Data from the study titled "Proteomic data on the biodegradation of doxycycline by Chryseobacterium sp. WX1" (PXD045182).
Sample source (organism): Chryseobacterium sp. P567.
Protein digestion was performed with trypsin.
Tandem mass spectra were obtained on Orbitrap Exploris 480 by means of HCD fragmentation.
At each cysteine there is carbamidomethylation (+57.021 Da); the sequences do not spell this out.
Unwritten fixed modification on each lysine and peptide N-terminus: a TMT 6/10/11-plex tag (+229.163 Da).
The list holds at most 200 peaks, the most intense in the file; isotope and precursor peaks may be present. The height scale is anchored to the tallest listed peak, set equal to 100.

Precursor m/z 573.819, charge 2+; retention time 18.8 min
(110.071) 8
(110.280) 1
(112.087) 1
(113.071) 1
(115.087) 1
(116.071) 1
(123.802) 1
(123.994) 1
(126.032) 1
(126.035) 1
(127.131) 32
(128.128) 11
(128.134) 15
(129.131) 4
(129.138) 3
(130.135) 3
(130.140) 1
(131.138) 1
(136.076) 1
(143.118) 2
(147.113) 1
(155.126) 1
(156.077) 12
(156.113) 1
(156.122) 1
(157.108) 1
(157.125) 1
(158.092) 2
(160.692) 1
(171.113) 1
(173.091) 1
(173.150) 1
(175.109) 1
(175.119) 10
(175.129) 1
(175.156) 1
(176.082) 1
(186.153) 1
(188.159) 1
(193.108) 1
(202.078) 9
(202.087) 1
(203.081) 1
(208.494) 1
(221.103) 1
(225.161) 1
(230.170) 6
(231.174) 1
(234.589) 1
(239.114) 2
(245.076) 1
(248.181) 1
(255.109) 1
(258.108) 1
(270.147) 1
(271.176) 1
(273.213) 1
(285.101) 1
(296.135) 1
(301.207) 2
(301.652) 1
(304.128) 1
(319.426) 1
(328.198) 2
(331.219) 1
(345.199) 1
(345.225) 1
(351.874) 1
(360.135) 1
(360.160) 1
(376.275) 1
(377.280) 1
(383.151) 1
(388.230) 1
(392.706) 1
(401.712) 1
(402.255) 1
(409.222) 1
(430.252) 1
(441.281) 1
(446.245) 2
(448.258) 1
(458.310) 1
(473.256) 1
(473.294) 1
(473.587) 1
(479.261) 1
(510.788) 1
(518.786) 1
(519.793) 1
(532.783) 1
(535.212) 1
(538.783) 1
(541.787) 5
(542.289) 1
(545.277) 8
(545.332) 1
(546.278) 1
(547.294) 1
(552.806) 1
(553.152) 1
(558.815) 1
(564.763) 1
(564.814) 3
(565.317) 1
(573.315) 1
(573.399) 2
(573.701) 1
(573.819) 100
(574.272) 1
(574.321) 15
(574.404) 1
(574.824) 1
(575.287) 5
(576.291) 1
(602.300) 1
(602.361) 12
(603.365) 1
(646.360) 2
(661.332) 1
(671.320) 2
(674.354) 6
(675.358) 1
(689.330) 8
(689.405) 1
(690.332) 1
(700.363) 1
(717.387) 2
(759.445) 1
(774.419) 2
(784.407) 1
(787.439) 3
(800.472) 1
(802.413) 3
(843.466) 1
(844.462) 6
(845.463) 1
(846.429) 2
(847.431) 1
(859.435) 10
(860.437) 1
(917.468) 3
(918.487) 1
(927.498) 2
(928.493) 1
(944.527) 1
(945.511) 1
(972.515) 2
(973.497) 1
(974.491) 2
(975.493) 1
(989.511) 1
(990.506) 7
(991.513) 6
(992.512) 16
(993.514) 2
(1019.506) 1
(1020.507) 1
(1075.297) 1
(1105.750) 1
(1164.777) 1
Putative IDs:
#1 AEDGSIGIR: 99%
Modifications: only the fixed ones
Formula: C45[13C]4H84N13[15N]O17
Calculated monoisotopic mass: 1145.6243 Da
Intensity explained: 65%
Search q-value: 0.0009
Termini: one end was not made by the enzyme
Marked peaks:
ion	m/z
imm(R-NH3)	112.087
reporter	127.131
reporter	128.128
reporter	128.134
reporter	129.131
reporter	129.138
reporter	130.135
reporter	130.140
reporter	131.138
y1-H2O	157.108
y1-NH3	158.092
y1	175.119
cleaved tag	230.170
cleaved tag 13C	231.174
y2-NH3	271.176
a1	273.213
b1	301.207
y3-NH3	328.198
y3	345.225
a2	402.255
b2	430.252
y4-NH3	441.281
y4	458.310
b3	545.277
b3 13C	546.278
precursor-H2O++	564.814
precursor-H2O++ 13C	565.317
precursor++	573.819
precursor++ 13C	574.321
precursor++ 13C2	574.824
b4	602.300
y6	602.361
y6 13C	603.365
a5	661.332
b5-H2O	671.320
b5	689.330
b5 13C	690.332
y7-NH3	700.363
y7	717.387
a6	774.419
b6-H2O	784.407
b6	802.413
y8	846.429
y8 13C	847.431
b7	859.435
b7 13C	860.437
a8	944.527
b8	972.515